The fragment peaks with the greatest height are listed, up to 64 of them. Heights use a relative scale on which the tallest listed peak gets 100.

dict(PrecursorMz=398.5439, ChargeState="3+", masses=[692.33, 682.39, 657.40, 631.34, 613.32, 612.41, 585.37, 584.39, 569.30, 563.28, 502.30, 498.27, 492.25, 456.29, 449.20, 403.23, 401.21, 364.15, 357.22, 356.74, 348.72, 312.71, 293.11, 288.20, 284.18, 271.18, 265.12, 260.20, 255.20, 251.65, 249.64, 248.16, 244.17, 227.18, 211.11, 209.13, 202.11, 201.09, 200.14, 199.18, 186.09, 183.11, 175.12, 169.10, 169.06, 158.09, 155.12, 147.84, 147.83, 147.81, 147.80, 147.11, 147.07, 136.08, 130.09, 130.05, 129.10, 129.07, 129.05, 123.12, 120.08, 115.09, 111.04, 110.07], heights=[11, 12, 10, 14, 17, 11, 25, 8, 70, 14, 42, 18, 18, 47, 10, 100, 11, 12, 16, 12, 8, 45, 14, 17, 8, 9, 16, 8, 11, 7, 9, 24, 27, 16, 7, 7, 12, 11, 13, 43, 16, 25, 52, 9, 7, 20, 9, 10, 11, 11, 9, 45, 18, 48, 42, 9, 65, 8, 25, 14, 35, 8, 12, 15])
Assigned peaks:
mz,ion
175.12,y1 +R
288.20,y2 +L
403.23,y3 +S(fo)
502.30,y4 +V
251.65,y4²⁺
631.34,y5 +E
200.14,b2 +AK
492.25,b4 +YE
563.28,b5 +A
692.33,b6 +E
158.09,y1-NH3
271.18,y2-NH3
613.32,y5-H2O
183.11,b2-NH3
364.15,internal YEA
136.08,immonium Y
Assignment: AKYEAEVS(fo)LR (probable)
Modified residues: formylation on S8
Molecular formula: C52H84N14O18
Monoisotopic mass: 1192.6088 Da
Error: +0.9 ppm
Matched intensity: 32%
Bond coverage: 7 of 9
Protein's organism: Homo sapiens
Precursor neutral mass: 1192.610 Da

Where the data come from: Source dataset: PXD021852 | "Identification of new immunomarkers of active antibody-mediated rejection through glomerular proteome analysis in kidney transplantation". Taxon: Homo sapiens. Sample conditions: material: laser-microdissected glomeruli from FFPE kidney allograft biopsy. Digestion was done with trypsin. MS instrument: Orbitrap Fusion Lumos.